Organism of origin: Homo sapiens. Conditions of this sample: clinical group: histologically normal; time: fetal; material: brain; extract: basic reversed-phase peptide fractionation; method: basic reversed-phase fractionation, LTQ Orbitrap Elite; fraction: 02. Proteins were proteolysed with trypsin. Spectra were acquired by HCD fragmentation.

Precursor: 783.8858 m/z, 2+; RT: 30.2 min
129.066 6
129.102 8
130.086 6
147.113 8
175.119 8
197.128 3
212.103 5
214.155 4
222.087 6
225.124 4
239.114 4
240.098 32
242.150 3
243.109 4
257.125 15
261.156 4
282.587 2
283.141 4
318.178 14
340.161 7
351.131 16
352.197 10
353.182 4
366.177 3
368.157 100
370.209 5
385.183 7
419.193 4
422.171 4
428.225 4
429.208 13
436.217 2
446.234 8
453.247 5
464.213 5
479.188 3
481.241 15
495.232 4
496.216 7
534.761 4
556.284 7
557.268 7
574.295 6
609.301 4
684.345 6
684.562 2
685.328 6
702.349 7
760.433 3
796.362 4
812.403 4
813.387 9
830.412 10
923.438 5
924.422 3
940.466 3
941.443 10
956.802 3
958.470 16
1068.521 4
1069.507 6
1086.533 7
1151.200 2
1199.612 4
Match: (-17.03)-QQQLQQQQQQGNK
Confidence: very high
Could also be: none
Share of listed intensity explained: 75%
Bond coverage: 11 of 12
From protein: Microtubule cross-linking factor 3 (MTCL3, Q5TF21)
Species: Homo sapiens
Measured neutral mass: 1565.757 Da
Residues the ladder does not order: Q1-Q2
Annotation: 368.157 is b3+; 240.098 is b2+; 351.131 is b3-NH3+; 958.470 is y8+; 481.241 is b4+; 257.125 is int. QQ; 318.178 is y3+; 429.208 is y4-NH3+; 941.443 is y8-NH3+; 830.412 is y7+; 813.387 is y7-NH3+; 147.113 is y1+; 446.234 is y4+; 129.102 is y1-H2O+; 702.349 is y6+; 1086.533 is y9+; 340.161 is a3+; 385.183 is int. QQQ; 557.268 is y5-NH3+; 222.087 is b2-H2O+; 130.086 is y1-NH3+; 685.328 is y6-NH3+; 1069.507 is y9-NH3+; 574.295 is y5+; 212.103 is a2+; 370.209 is int. QQL; 464.213 is b4-NH3+; 453.247 is a4+; 214.155 is int. QL-CO; 1199.612 is y10+; 428.225 is y4-H2O+; 261.156 is y2+; 609.301 is b5+; 242.150 is int. QL